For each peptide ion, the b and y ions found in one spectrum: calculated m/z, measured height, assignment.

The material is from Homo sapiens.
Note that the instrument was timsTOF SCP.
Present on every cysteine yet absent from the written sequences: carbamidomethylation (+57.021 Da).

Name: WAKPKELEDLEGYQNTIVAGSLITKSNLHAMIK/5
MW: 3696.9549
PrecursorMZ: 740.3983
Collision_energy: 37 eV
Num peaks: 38
258.124 422 b2
260.197 802 y2
386.219 232 b3
391.237 556 y3
427.250 324 b7²⁺
462.274 471 y4
483.271 429 b4
491.771 246 b8²⁺
549.285 77 b9²⁺
571.821 528 y10²⁺
599.333 894 y5
605.827 520 b10²⁺
611.366 647 b5
628.363 549 y11²⁺
670.348 689 b11²⁺
698.859 274 b12²⁺
712.417 380 y6
728.421 556 y13²⁺
740.409 359 b6
756.932 647 y14²⁺
780.391 317 b13²⁺
792.451 443 y15²⁺
826.460 478 y7
841.985 999 y16²⁺
844.420 774 b14²⁺
853.493 317 b7
898.527 324 y17²⁺
901.441 415 b15²⁺
913.492 380 y8
949.051 584 y18²⁺
951.965 436 b16²⁺
982.536 218 b8
1006.072 310 y19²⁺
1008.507 232 b17²⁺
1041.587 345 y9
1097.563 63 b9
1210.647 281 b10
1255.719 422 y11

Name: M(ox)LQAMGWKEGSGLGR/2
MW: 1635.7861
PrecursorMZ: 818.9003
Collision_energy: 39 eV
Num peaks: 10
261.127 535 b2
345.224 553 y3
389.185 874 b3
460.222 375 b4
546.299 696 y6
591.263 714 b5
675.342 357 y7
989.516 999 y9
1046.538 874 y10
1177.578 178 y11

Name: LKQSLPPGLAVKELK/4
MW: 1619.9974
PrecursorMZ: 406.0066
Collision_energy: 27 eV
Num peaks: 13
242.186 559 b2
370.245 686 b3
389.239 999 y3
457.277 515 b4
477.803 559 y9²⁺
517.334 67 y4
526.329 395 y10²⁺
570.361 418 b5
616.403 328 y5
687.440 89 y6
800.524 239 y7
857.545 239 y8
954.598 447 y9

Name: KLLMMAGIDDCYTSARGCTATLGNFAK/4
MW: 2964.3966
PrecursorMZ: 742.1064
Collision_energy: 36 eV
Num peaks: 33
242.186 196 b2
355.270 89 b3
365.218 172 y3
373.209 231 b7²⁺
375.711 80 y7²⁺
479.261 255 y4
486.311 178 b4
487.264 279 b9²⁺
536.283 311 y5
541.769 151 y10²⁺
544.778 228 b10²⁺
617.351 136 b5
624.793 240 b11²⁺
648.330 300 y12²⁺
649.367 216 y6
683.848 365 y13²⁺
688.388 80 b6
727.364 293 y14²⁺
745.410 172 b7
750.414 311 y7
756.848 208 b13²⁺
777.888 999 y15²⁺
821.452 83 y8
858.494 326 b8
859.420 172 y16²⁺
922.499 62 y9
939.435 154 y17²⁺
942.444 172 b17²⁺
973.521 199 b9
1054.462 190 y19²⁺
1088.548 246 b10
1175.034 130 y22²⁺
1248.578 56 b11

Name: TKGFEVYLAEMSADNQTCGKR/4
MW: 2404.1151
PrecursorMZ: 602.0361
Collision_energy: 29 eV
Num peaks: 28
287.171 528 b3
303.214 617 y2
360.235 804 y3
413.211 634 b7²⁺
432.211 487 y7²⁺
434.240 804 b4
469.753 853 b8²⁺
489.725 763 y8²⁺
505.271 422 b9²⁺
520.266 195 y4
525.243 682 y9²⁺
563.282 455 b5
568.759 999 y10²⁺
621.314 918 y5
634.280 430 y11²⁺
662.351 877 b6
698.801 699 y12²⁺
714.347 325 b13²⁺
734.319 593 y13²⁺
749.372 341 y6
790.861 512 y14²⁺
825.414 349 b7
863.415 422 y7
938.498 398 b8
978.442 503 y8
1049.479 81 y9
1136.511 341 y10
1267.552 495 y11

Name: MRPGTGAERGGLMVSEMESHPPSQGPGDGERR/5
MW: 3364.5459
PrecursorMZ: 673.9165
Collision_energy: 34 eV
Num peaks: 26
259.146 260 y4²⁺
331.220 171 y2
422.207 241 y8²⁺
442.223 233 b4
460.263 155 y3
478.740 307 b9²⁺
486.236 241 y9²⁺
507.251 35 b10²⁺
517.284 190 y4
529.752 330 y10²⁺
543.271 229 b5
578.279 735 y11²⁺
592.304 334 b12²⁺
626.805 999 y12²⁺
657.824 311 b13²⁺
671.329 249 b7
695.335 420 y13²⁺
707.358 284 b14²⁺
786.385 241 y7
800.372 144 b8
815.395 249 b16²⁺
843.407 369 y8
868.892 93 y16²⁺
880.916 86 b17²⁺
945.437 198 b18²⁺
988.953 183 b19²⁺